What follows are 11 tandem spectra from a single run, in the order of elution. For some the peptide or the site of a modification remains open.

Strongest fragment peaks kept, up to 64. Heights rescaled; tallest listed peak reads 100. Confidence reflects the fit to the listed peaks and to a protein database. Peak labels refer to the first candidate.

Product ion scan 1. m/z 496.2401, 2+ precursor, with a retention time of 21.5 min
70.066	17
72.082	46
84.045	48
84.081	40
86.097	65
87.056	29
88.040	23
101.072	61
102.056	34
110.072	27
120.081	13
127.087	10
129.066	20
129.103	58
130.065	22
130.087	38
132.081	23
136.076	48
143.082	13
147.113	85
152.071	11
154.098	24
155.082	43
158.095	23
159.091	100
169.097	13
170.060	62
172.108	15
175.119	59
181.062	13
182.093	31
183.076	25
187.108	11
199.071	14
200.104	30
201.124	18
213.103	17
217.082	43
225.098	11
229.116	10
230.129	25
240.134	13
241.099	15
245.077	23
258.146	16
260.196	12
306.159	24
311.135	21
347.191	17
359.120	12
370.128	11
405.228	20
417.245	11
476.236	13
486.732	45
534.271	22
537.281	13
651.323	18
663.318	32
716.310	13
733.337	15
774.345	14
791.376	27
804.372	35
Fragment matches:
immonium V	72.08
immonium E-H2O	84.05
a1	101.07
immonium E	102.06
y1-NH3	158.10
a2	172.11
y1	175.12
b2-H2O	182.09
b2-NH3	183.08
b2	200.10
y2	306.16
b3-NH3	311.14
y3	405.23
parent-H2O++	486.73
y4	534.27
y5	663.32
y6-NH3	774.35
y6	791.38
Likeliest peptide: QAQEEVMR selected as M+1 (99%)
Modifications: none
Protein match: Coiled-coil domain-containing protein 51 (CELE_ZC477.3, H2KZ70)
Protein positions: 50-57
Stretches of unproven order: Q1-A2

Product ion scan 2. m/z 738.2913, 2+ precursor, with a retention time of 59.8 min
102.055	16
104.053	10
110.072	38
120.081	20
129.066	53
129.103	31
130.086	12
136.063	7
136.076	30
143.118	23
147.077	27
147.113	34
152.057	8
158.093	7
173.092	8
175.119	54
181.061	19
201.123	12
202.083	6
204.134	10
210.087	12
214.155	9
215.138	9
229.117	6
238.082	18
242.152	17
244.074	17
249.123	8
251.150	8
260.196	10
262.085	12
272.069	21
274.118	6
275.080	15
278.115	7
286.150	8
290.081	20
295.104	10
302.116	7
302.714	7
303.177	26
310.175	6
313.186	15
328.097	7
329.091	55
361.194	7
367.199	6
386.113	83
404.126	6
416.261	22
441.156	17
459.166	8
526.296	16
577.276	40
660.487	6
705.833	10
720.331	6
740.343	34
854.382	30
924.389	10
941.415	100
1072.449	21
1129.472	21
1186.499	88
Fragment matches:
a1	102.06
immonium M	104.05
immonium Y	136.08
y1-NH3	158.09
y1	175.12
SN internal	202.08
a2	262.09
b2-H2O	272.07
C[Carbamidomethyl]GG internal	275.08
NY internal	278.12
y2-H2O	286.15
b2	290.08
b3-H2O	329.09
b4-H2O	386.11
b4	404.13
y4	577.28
y5	740.34
y6	854.38
y7-NH3	924.39
y7	941.42
y8	1072.45
y9	1129.47
y10	1186.50
Likeliest peptide: EC[Carbamidomethyl]GGMSNYC[Carbamidomethyl]IQ[Deamidated]R (50%) or EC[Carbamidomethyl]GGMSN[Deamidated]YC[Carbamidomethyl]IQR (10%) or something unlisted (40%)
Positional isomers that this scan does not fully resolve.

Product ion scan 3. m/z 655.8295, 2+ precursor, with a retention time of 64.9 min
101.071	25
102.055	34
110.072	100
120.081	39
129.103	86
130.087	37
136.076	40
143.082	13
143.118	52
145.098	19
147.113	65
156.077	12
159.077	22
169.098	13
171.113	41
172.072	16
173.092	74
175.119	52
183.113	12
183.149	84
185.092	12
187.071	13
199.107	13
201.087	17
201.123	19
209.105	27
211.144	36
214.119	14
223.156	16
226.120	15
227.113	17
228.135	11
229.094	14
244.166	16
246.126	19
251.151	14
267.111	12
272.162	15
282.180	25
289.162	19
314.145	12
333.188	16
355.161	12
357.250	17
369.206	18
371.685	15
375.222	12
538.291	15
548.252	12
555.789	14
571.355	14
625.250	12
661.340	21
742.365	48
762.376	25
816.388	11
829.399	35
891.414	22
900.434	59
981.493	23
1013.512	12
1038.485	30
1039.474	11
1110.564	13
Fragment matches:
a1	102.06
immonium H	110.07
immonium F	120.08
a2	173.09
y1	175.12
b2	201.09
IAS internal	272.16
API internal	282.18
y6++	371.69
y10++	555.79
y6	742.37
y7	829.40
y8	900.43
y9	1013.51
y10	1110.56
Likeliest peptide: EAPIASPFEHGR (99%)
Modifications: none
Protein match: Sterol regulatory element binding protein sbp-1 (sbp-1, Q9XX00)
Protein positions: 508-519
Termini: one end was not made by the enzyme
Stretches of unproven order: E1-A2, P7-G11

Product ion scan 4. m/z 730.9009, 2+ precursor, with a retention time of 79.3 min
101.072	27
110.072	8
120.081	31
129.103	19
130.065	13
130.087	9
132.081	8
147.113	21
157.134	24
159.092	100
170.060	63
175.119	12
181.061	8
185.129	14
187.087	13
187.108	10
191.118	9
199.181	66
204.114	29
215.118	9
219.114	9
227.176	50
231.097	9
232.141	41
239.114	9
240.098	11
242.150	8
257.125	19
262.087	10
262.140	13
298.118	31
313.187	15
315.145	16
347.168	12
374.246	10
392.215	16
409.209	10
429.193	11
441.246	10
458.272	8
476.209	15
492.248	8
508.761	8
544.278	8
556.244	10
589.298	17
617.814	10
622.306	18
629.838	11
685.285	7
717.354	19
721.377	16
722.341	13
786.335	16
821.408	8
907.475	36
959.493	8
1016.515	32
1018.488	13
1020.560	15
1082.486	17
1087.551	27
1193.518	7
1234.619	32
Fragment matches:
immonium Q	101.07
y1-H2O	129.10
y1-NH3	130.09
y1	147.11
a2	157.13
b2	185.13
b3	313.19
y4	392.22
b4	441.25
y6	622.31
y12-H2O++	629.84
y7	721.38
y9	907.48
y10	1020.56
Likeliest peptide: ALQQISVVTESGTK (99%)
Modifications: none
Termini: one end was not made by the enzyme
Stretches of unproven order: A1-L2, S6-V7, T9-E10, S11-T13

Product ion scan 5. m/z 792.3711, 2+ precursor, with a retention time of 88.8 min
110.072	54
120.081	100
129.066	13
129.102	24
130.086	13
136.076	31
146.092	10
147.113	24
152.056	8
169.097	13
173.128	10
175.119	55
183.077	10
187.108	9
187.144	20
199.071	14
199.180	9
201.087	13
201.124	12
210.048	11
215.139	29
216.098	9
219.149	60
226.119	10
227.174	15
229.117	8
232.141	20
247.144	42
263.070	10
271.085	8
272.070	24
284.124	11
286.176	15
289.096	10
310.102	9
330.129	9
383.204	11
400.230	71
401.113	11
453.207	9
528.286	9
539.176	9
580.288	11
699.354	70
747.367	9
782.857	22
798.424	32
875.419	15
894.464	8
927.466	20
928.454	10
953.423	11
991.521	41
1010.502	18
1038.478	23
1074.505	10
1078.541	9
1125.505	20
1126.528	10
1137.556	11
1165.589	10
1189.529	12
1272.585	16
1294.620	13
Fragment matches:
immonium F	120.08
y1	175.12
b2-H2O	271.09
b2-NH3	272.07
PGE internal	284.12
b2	289.10
b3-NH3	401.11
parent-H2O++	782.86
y8	894.46
y9	991.52
y10	1078.54
y11	1165.59
y12	1294.62
Likeliest peptide: QC[Carbamidomethyl]ESSPGEFSISVR selected as M+1 (80%) or something unlisted (20%)

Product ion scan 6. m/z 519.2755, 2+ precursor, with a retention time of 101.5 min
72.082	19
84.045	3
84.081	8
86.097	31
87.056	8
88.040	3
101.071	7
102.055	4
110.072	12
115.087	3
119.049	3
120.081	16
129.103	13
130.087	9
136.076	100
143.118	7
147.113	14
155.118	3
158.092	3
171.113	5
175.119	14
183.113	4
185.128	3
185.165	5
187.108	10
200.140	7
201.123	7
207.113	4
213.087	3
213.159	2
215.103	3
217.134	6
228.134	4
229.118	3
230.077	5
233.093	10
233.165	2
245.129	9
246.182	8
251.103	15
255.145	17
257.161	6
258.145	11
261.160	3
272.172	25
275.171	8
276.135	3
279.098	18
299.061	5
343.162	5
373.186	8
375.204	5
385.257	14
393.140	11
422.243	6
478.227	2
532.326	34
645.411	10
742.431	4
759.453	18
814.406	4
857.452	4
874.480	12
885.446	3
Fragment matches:
immonium L/I	86.10
immonium N	87.06
immonium D	88.04
immonium F	120.08
immonium Y	136.08
y1-NH3	158.09
y1	175.12
NL-CO internal	200.14
NL internal	228.13
DN internal	230.08
LF-CO internal	233.17
a2	251.10
y2-NH3	255.15
LF internal	261.16
y2	272.17
b2	279.10
DNL internal	343.16
NLF internal	375.20
y3	385.26
b3	393.14
y4	532.33
y5	645.41
y6-NH3	742.43
y6	759.45
y7-NH3	857.45
y7	874.48
Likeliest peptide: YDNLFIPR (99%)
Modifications: none
Protein match: Carboxylesterase type B domain-containing protein (cest-25, Q9BL43)
Protein positions: 302-309
Stretches of unproven order: none

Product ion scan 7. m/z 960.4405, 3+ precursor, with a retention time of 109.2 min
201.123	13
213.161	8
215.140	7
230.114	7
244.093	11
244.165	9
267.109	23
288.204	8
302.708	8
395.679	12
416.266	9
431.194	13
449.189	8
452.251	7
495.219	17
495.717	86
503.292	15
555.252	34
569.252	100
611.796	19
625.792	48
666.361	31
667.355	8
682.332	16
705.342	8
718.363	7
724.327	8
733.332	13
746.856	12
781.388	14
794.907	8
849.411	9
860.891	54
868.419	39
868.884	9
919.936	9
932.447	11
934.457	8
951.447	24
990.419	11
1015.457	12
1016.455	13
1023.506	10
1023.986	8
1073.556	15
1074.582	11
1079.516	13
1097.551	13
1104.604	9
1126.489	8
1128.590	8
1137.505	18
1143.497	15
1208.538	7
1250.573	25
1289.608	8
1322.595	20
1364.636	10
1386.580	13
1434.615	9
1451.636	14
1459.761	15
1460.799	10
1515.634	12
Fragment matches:
EN internal	244.09
b2	267.11
y2	288.20
b7++	395.68
y3	416.27
b8++	431.19
b4	495.22
b9++	495.72
y4	503.29
b10++	569.25
b11++	625.79
y5	666.36
b12++	682.33
b6	733.33
b13++	746.86
y6	781.39
y7	868.42
b16++	932.45
y8-CH4SO	951.45
b9	990.42
y8	1015.46
y8 iso1	1016.46
y9-CH4SO	1079.52
y9-NH3	1126.49
b10	1137.51
y9	1143.50
b11	1250.57
y11-CH4SO	1322.60
y11	1386.58
y12-CH4SO	1451.64
y12	1515.63
Likeliest peptide: HELDTHGAEFLIENEQM[Oxidation]SDYSQIR selected as M+1 (99%)
Modifications: oxidation on M17
Protein match: Uncharacterized protein F52C9.3 (F52C9.3, Q10123)
Protein positions: 319-342
Stretches of unproven order: H1-E2, L3-D4, T5-H6, N14-E15, I23-R24

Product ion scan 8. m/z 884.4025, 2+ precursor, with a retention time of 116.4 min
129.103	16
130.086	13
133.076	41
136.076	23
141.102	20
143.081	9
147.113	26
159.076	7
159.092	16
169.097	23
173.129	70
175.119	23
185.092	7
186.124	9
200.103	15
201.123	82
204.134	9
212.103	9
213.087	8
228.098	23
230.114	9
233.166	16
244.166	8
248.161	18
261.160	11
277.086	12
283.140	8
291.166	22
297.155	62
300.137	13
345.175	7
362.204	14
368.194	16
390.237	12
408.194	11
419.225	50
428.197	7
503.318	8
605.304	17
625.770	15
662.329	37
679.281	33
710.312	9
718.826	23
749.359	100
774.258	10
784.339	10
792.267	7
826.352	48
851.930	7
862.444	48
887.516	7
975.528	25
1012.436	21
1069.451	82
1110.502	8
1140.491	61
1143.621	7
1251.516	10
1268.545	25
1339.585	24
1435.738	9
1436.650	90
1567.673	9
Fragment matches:
PA-CO internal	141.10
SA internal	159.08
immonium W	159.09
PA internal	169.10
a2	173.13
y1	175.12
AQ internal	200.10
b2	201.12
PAQ internal	297.16
MPA internal	300.14
PAQA internal	368.19
MPAQ internal	428.20
y11-H2O++	625.77
y6	679.28
y13-NH3++	710.31
y13++	718.83
y14++	784.34
y7	826.35
y8	1012.44
y9	1069.45
y10	1140.49
y11-NH3	1251.52
y11	1268.55
y12	1339.59
y13	1436.65
y14	1567.67
Likeliest peptide: TVMPAQAGWFGC[Carbamidomethyl]Q[Deamidated]SAR (90%)
Modifications: carbamidomethylation on C12 and deamidation on Q13
Protein match: Secreted protein (nspg-10, Q19591)
Protein positions: 190-205
Stretches of unproven order: T1-V2, G11-A15

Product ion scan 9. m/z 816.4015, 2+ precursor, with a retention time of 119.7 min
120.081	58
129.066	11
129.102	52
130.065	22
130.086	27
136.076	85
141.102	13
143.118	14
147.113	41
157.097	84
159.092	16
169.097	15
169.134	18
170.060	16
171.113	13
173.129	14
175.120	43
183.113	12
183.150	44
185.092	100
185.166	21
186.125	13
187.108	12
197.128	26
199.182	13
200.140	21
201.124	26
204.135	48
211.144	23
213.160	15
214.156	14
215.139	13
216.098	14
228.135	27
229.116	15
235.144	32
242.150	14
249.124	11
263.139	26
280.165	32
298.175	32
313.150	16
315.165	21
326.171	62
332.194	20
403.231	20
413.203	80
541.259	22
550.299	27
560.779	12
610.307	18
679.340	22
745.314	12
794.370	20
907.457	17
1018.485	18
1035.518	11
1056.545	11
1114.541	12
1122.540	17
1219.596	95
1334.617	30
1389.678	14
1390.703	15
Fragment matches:
immonium F	120.08
y1-H2O	129.10
y1-NH3	130.09
y1	147.11
a2	157.10
PI-CO internal	183.15
b2	185.09
y2-H2O	186.13
y2-NH3	187.11
ID-CO internal	201.12
y2	204.14
PI internal	211.14
QL-CO internal	214.16
SQ internal	216.10
ID internal	229.12
QL internal	242.15
b3-H2O	280.17
b3	298.18
PSQ internal	313.15
y3-NH3	315.17
PID internal	326.17
y3	332.19
y4	403.23
b4	413.20
PSQLD internal	541.26
y5	550.30
y11++	610.31
y6	679.34
y7	794.37
y8	907.46
y9-NH3	1018.49
y9	1035.52
y10	1122.54
y11	1219.60
y12	1334.62
Likeliest peptide: SPIDPSQLDEFAQGK (99%)
Modifications: none
Protein match: Tnp_DDE_dom domain-containing protein (CELE_F26E4.2, O18686)
Protein positions: 7-21
Termini: one end was not made by the enzyme
Stretches of unproven order: S1-P2

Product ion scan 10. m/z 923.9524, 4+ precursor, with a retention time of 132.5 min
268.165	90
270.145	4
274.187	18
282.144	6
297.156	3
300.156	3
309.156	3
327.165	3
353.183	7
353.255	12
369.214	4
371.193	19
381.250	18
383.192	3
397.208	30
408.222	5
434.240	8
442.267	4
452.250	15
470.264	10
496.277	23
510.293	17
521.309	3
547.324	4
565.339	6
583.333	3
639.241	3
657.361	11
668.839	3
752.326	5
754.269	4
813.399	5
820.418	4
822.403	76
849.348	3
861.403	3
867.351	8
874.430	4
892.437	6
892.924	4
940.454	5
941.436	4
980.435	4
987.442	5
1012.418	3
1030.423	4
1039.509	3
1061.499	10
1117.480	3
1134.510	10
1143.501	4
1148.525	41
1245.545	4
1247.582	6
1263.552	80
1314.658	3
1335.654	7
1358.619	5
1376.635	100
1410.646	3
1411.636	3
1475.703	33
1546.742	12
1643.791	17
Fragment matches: none made
Likeliest peptide: none found

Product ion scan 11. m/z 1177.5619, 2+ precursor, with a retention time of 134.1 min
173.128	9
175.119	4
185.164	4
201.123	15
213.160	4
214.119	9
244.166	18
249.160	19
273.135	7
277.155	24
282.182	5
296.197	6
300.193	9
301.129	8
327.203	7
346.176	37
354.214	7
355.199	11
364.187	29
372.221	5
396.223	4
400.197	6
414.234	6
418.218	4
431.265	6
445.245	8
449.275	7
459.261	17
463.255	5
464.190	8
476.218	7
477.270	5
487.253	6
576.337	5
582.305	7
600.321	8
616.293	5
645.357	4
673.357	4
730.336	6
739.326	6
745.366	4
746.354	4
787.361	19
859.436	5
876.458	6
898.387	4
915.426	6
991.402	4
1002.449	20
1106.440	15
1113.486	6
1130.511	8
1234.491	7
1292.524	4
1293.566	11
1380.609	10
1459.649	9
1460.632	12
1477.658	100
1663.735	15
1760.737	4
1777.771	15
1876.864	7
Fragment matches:
LS-CO internal	173.13
IV-CO internal	185.16
LS internal	201.12
IV internal	213.16
VN internal	214.12
y2	244.17
a2	249.16
NW-CO internal	273.14
b2	277.16
SIV-H2O internal	282.18
SIV internal	300.19
NW internal	301.13
IVN internal	327.20
b3-H2O	346.18
y3-H2O	354.21
y3-NH3	355.20
b3	364.19
y3	372.22
VNW internal	400.20
SIVN internal	414.23
a4	449.28
b4-H2O	459.26
PSYQ internal	476.22
b4	477.27
y4	487.25
b5	576.34
y5	616.29
b6-NH3	673.36
y6	730.34
y13++	739.33
y7	787.36
b7-NH3	859.44
b7	876.46
y8-NH3	898.39
y8	915.43
y9	1002.45
y10-NH3	1113.49
y10	1130.51
y11	1293.57
y12	1380.61
y13-H2O	1459.65
y13-NH3	1460.63
y13	1477.66
y14	1663.74
y15-NH3	1760.74
y15	1777.77
y16	1876.86
Likeliest peptide: YLSIVNWPSYQSQGNEDQPK selected as M+1 (99%)
Modifications: none
Protein match: FHA domain-containing protein (edc-4, A0A8S4QCB9)
Protein positions: 150-169
Stretches of unproven order: Y1-L2, P19-K20

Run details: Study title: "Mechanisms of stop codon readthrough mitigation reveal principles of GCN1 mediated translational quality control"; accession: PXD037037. Species in the dataset: Caenorhabditis elegans and Homo sapiens. The enzyme used for digestion was trypsin. Fragmentation was carried out by HCD, with Q Exactive HF as the instrument.